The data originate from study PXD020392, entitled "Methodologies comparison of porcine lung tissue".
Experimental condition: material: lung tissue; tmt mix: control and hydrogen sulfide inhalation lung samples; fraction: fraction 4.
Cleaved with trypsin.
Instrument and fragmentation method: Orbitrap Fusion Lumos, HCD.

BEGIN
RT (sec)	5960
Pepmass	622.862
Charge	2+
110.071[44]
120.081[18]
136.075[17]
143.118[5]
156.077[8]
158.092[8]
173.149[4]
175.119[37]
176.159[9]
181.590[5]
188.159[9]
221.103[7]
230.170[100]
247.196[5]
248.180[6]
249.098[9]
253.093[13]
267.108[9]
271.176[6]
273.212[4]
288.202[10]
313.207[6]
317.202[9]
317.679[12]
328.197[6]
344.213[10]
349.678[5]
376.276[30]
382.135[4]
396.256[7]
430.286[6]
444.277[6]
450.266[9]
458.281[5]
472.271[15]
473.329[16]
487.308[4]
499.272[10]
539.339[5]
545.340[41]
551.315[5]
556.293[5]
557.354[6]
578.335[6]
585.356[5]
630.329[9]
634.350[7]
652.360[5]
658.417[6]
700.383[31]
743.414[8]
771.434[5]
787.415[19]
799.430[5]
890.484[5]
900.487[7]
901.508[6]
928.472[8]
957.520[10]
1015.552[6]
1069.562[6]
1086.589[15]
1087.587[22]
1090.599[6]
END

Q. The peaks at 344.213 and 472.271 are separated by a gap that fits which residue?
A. The spacing comes out at 128.058. That corresponds to glutamine (Q), residue mass 128.059.

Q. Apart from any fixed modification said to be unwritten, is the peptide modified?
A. Yes. The peptide carries the following: a TMT 6/10/11-plex tag on the N-terminus.

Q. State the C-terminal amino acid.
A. The residue is arginine (R).

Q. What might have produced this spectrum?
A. [TMT6plex]-NQLDSLGLR, probability 0.99

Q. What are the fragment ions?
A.
230.17,whole tag
545.34,y5
175.12,y1
700.38,b4
787.42,b5
472.27,b2
957.52,b7
288.20,y2
344.21,b1
158.09,y1-NH3
328.20,y3-NH3
901.51,y8
444.28,a2
271.18,y2-NH3
585.36,b3

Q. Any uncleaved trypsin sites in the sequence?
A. Zero.